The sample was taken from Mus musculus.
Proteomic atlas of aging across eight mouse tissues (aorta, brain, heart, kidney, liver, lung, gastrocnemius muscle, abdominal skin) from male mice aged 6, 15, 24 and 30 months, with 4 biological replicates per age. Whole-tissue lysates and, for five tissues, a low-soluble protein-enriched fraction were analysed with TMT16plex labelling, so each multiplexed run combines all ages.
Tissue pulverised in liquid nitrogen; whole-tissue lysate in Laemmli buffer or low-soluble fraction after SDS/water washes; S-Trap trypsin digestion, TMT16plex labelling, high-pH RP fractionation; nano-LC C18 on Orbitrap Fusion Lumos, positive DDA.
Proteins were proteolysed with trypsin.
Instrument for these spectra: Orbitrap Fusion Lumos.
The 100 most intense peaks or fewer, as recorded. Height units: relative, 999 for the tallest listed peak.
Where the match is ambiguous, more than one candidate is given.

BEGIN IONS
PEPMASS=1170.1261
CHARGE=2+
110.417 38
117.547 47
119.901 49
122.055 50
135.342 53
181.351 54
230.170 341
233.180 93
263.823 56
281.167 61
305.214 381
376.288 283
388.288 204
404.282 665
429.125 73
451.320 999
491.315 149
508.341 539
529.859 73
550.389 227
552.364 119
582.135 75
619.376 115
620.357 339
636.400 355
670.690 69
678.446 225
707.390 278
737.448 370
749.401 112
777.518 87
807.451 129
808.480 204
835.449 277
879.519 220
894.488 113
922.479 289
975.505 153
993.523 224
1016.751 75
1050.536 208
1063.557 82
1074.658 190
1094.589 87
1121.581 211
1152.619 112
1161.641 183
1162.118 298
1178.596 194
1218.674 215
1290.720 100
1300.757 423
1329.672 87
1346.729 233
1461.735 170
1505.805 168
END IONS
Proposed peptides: {"[TMTpro]-VSESQSAGAGPANAATQGK[TMTpro]": "99%"}
PTMs: a TMTpro tag on the N-terminus and a TMTpro tag on K19
Elemental formula: C85[13C]14H165N25[15N]4O35
Calculated mass: 2338.2374 Da
Intensity explained: 64%
Bonds covered: 16 of 18
From protein: PALM2-AKAP2 fusion protein (Pakap, O54931)
Protein positions: 613-631
Organism: Mus musculus
Cleavage: one end was not made by the enzyme
Stretches of unproven order: P11-N13
Assigned peaks:
451.320  y(1)
508.341  y(2)
636.400  y(3)
737.448  y(4)
808.480  y(5)
879.519  y(6)
1218.674  y(10)
1346.729  y(12)
404.282  b(1)
491.315  b(2)
620.357  b(3)
707.390  b(4)
835.449  b(5)
922.479  b(6)
993.523  b(7)
1050.536  b(8)
1121.581  b(9)
1178.596  b(10)
619.376  y(3)-17
975.505  b(7)-18
1329.672  b(12)-17
376.288  a(1)
807.451  a(5)
894.488  a(6)
305.214  whole tag